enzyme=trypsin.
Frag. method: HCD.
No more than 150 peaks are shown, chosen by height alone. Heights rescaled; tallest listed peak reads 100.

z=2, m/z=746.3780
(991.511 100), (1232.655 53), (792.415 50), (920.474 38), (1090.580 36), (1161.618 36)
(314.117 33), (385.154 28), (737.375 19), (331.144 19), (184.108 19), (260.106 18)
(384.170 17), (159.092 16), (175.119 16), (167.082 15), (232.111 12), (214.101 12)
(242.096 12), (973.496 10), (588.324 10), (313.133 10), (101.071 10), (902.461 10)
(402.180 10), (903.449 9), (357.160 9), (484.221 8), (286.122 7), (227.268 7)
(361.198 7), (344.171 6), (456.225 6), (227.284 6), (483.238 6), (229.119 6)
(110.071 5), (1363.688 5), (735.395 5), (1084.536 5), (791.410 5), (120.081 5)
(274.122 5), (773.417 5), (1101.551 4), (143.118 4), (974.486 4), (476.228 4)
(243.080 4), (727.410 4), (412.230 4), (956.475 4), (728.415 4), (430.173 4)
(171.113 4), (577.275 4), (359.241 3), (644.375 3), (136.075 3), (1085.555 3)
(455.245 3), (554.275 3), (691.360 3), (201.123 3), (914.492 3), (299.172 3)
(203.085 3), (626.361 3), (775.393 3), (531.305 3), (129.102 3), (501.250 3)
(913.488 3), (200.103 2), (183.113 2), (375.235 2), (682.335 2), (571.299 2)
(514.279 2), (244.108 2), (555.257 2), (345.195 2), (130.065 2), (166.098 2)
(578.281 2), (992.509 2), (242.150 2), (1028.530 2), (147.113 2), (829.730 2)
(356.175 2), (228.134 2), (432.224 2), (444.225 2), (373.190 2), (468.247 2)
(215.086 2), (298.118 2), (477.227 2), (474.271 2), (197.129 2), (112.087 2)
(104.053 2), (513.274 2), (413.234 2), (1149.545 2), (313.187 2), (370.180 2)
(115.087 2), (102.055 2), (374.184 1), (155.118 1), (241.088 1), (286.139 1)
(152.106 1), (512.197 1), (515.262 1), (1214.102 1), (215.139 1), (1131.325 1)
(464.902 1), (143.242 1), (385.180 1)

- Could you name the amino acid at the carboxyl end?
  The residue is arginine (R).

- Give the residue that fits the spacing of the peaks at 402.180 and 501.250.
  The gap equals 99.070 and corresponds to valine (V), which has a residue mass of 99.068.

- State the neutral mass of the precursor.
  Applying (m/z − 1.00728) × 2 yields 1490.741 Da.

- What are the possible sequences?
  - QMAAVAQGFGGIWR (confidence 0.99)

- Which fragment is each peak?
  y_1+ (175.119), y_2+ (361.198), y_4+ (531.305), y_5+ (588.324), y_6+ (735.395), y_7+ (792.415), y_8+ (920.474), y_9+ (991.511), y_10+ (1090.580), y_11+ (1161.618), y_12+ (1232.655), y_13+ (1363.688), b_2+ (260.106), b_3+ (331.144), b_4+ (402.180), b_5+ (501.250), y_2-NH3+ (344.171), y_4-NH3+ (514.279), y_5-NH3+ (571.299), y_7-NH3+ (775.393), y_8-NH3+ (903.449), y_9-NH3+ (974.486), b_2-H2O+ (242.096), b_2-NH3+ (243.080), b_3-H2O+ (313.133), b_3-NH3+ (314.117), b_4-H2O+ (384.170), b_4-NH3+ (385.154), b_5-H2O+ (483.238), b_5-NH3+ (484.221), b_6-H2O+ (554.275), b_6-NH3+ (555.257), b_7-H2O+ (682.335), a_1+ (101.071), a_2+ (232.111), a_4+ (374.184), precursor-H2O++ (737.375), int. AV-CO (143.118), int. AV (171.113), int. AQ (200.103), int. MA (203.085), int. GGI (228.134), int. AAV (242.150), int. MAA (274.122), int. VAQ (299.172), int. AAVA (313.187), int. MAAV (373.190), immonium M (104.053), immonium R-NH3 (112.087), immonium F (120.081), immonium W (159.092), y_9+ isotope (992.509)

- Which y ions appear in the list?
  y1, y2, y4, y5, y6, y7, y8, y9, y10, y11, y12 and y13.